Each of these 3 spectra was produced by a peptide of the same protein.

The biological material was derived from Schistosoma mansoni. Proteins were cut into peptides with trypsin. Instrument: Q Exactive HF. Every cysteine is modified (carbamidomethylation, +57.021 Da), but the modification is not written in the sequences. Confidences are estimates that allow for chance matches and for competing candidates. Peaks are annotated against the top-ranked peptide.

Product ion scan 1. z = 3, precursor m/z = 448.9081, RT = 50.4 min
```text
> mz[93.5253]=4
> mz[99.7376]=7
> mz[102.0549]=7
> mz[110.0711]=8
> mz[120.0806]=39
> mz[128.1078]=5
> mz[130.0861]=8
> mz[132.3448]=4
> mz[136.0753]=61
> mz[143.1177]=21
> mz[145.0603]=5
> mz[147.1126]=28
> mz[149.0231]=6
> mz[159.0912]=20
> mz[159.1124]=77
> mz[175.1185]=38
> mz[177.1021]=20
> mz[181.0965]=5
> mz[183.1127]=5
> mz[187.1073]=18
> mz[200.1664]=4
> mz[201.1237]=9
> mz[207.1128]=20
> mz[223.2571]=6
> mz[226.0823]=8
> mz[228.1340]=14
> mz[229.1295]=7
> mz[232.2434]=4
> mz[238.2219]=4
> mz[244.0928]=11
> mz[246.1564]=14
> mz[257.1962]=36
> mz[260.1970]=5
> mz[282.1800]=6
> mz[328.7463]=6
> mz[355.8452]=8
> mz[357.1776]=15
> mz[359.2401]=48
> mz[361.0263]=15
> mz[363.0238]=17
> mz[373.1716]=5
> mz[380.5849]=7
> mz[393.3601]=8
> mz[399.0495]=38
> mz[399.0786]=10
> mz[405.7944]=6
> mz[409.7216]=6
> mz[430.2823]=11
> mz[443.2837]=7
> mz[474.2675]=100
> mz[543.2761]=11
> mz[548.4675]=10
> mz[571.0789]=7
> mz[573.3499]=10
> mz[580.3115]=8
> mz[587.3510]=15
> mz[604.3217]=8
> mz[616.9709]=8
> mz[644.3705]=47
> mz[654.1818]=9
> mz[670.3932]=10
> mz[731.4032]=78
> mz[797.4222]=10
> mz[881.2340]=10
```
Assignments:
102.05 → Imm-E
145.06 → internal SG
159.11 → a2
175.12 → y1
187.11 → b2
226.08 → internal NE-H2O
228.13 → internal IN
229.13 → y2-NH3
244.09 → internal NE
246.16 → y2
282.18 → b3-H2O
357.18 → internal INE
359.24 → y3
373.17 → internal SGLD
474.27 → y4
543.28 → b5
587.35 → y5
644.37 → y6
731.40 → y7
Suggested sequence: SVINEASGLDIAR
Estimated confidence: 99%

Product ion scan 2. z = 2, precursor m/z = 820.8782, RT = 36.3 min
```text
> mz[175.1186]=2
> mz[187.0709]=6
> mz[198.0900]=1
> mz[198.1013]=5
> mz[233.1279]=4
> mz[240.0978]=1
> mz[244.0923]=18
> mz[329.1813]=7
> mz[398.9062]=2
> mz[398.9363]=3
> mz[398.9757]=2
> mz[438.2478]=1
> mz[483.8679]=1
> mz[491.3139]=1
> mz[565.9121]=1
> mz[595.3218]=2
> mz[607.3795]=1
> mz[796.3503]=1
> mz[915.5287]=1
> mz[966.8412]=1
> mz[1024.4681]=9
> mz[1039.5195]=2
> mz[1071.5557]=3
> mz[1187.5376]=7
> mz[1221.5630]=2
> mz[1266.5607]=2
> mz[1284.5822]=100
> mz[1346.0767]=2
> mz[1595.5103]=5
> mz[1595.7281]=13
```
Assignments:
175.12 → y1
187.07 → b2
244.09 → b3
595.32 → y4
1024.47 → y8
1187.54 → y9
1284.58 → y10
Suggested sequence: DAGIPYGNEEYKER
Estimated confidence: 99%

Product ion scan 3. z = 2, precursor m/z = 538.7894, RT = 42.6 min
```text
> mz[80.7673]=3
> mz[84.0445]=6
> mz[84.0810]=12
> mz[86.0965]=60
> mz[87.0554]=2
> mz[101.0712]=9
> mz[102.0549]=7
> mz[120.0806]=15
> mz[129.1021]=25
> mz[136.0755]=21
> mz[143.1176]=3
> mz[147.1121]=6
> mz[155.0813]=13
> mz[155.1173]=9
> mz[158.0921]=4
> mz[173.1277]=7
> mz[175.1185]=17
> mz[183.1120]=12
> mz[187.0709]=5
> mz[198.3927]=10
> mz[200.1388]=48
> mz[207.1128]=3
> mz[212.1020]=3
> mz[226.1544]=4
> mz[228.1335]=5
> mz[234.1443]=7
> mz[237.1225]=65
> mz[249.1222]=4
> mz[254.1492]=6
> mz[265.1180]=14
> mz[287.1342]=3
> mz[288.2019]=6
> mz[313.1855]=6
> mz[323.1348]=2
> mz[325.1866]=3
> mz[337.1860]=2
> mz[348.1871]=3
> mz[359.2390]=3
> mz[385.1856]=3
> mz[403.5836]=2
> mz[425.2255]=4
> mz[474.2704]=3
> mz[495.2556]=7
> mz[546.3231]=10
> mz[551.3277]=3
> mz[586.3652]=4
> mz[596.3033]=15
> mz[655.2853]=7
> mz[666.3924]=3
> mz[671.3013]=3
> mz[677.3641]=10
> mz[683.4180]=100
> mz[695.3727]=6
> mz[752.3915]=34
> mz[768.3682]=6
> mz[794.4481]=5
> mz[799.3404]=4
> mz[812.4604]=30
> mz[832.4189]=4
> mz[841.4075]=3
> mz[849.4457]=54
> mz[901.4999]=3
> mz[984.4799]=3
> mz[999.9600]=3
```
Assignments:
84.08 → Imm-K-NH3
86.10 → Imm-L/I
87.06 → a1
120.08 → Imm-F
129.10 → y1-H2O
147.11 → y1
200.14 → a2
228.13 → b2
234.14 → y2
254.15 → internal PGV
325.19 → b3
348.19 → y3
425.23 → y8++
495.26 → y4
596.30 → y5
677.36 → y6-H2O
695.37 → y6
752.39 → y7
832.42 → y8-NH3
849.45 → y8
Suggested sequence: NLPGVTFNSK
Estimated confidence: 99%

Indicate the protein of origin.
Family M13 non-peptidase homologue (M13 family) (A0A3Q0KBE3).

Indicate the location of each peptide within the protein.
DAGIPYGNEEYKER (375-388), SVINEASGLDIAR (770-782), NLPGVTFNSK (800-809).

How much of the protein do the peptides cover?
Covered: 37 of 878 residues = 4%.